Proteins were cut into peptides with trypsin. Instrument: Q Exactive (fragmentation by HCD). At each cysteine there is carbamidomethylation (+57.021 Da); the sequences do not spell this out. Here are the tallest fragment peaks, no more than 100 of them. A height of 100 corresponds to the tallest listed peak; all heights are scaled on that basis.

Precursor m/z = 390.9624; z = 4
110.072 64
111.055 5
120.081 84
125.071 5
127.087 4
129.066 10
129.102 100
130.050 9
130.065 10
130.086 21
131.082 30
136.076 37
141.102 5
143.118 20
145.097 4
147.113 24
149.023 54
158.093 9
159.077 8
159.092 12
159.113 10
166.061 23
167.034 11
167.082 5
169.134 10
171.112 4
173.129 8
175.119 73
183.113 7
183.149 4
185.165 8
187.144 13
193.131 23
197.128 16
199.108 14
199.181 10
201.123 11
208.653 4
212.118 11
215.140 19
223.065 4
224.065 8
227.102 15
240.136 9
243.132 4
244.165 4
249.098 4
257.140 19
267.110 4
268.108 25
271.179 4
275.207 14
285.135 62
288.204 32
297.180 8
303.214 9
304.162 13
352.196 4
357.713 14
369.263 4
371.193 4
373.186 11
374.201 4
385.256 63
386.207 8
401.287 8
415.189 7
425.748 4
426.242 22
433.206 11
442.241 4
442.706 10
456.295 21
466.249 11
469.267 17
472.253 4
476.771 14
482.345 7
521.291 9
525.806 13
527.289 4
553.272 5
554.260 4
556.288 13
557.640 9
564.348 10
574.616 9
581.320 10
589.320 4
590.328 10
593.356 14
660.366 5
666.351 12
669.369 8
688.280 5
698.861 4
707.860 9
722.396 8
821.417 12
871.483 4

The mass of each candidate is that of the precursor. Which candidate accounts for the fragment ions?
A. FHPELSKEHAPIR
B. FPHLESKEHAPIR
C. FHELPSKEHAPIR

FHPELSKEHAPIR, candidate A. b and y ions that find a matching peak: 15 for A, 12 for B and 13 for C.

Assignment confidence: 99%
Fragment ions: [(110.072, "immonium H"), (120.081, "immonium F"), (158.093, "y1-NH3"), (175.119, "y1"), (193.131, "y3++"), (257.140, "a2"), (271.179, "y2-NH3"), (285.135, "b2"), (288.204, "y2"), (297.180, "y5++"), (385.256, "y3"), (425.748, "y7++"), (426.242, "y11+++"), (456.295, "y4"), (469.267, "y8++"), (525.806, "y9++"), (553.272, "b9++"), (581.320, "y10-H2O++"), (590.328, "y10++"), (593.356, "y5"), (698.861, "y12-NH3++"), (722.396, "y6")]